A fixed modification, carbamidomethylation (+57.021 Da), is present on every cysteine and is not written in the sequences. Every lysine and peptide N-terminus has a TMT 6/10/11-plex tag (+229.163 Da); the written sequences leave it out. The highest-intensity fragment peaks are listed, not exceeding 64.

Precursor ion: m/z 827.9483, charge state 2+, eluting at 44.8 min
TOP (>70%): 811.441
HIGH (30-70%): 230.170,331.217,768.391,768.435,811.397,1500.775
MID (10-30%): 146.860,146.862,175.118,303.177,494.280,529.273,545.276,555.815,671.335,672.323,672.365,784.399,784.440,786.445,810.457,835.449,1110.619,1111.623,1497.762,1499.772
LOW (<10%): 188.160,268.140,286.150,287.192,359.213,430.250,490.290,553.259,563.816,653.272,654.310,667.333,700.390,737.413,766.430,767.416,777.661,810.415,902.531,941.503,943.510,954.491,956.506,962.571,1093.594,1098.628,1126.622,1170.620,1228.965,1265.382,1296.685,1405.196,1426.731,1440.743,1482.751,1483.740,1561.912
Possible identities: {"EADKSHPEQR": 0.99}
Calculated mass: 1653.8840 Da | Precursor error: -1.2 ppm | Backbone bonds with an ion: 7 of 9 | Residues the ladder does not order: S5-H6, P7-E8
Assignments: 175.118 y1, 303.177 y2, 529.273 y4, 1110.619 y7, 555.815 y7^2, 1296.685 y9, 359.213 b1, 430.250 b2, 545.276 b3, 902.531 b4, 1126.622 b6, 563.816 b6^2, 286.150 y2-NH3, 1093.594 y7-NH3, 331.217 a1, 1098.628 a6, 230.170 cleaved tag, 1111.623 y7 M+1

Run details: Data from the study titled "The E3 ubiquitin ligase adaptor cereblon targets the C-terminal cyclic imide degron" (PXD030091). The study's record names Homo sapiens and Bos taurus. Sample details: strain: MM.1S; material: cells. Digestion of the proteins employed trypsin. Precursors were fragmented using HCD; instrument: Orbitrap Fusion Lumos.